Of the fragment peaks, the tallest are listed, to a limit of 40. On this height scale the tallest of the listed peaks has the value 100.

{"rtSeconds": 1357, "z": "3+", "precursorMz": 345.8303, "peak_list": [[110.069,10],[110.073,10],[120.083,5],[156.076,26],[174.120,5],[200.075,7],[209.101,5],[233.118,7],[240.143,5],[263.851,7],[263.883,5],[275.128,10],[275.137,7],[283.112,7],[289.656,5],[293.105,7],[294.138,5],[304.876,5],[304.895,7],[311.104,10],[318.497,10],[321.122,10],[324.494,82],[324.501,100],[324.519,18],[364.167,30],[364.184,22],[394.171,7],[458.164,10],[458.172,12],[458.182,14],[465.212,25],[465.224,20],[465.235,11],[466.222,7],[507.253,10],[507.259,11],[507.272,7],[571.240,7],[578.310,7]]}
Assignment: M[Oxidation]YFLTAHH
Reliability: 99%
Mods: oxidation on M1
Monoisotopic mass: 1034.4644 Da
Bonds covered: 5 of 7
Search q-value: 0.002
Protein: Protease 1 (P15636)
Protein positions: 255-262
Observed mass: 1034.469 Da
Interpreted peaks:
m/z 156.08: y1
m/z 364.17: y3
m/z 465.22: y4
m/z 233.12: y4^2
m/z 578.31: y5
m/z 289.66: y5^2
m/z 311.10: b2
m/z 458.17: b3
m/z 571.24: b4
m/z 275.13: y2-18
m/z 293.11: b2-18
m/z 394.17: b3-64
m/z 507.26: b4-64
m/z 283.11: a2
m/z 324.49: prec-64^3
m/z 110.07: Imm-H
m/z 120.08: Imm-F
m/z 466.22: y4 13C

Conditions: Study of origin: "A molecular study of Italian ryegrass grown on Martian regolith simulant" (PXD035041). Biological source: Lolium multiflorum. Tissues lysed with the PreOmics iST kit and BeatBox homogenizer (high intensity for roots), Bradford quantification, 50 µg protein digested; nanoLC (Eksigent NanoLC-425) coupled to TripleTOF 6600+. Experimental condition: material: root. Proteins were digested with trypsin. The experiment used TripleTOF 6600 as its mass spectrometer.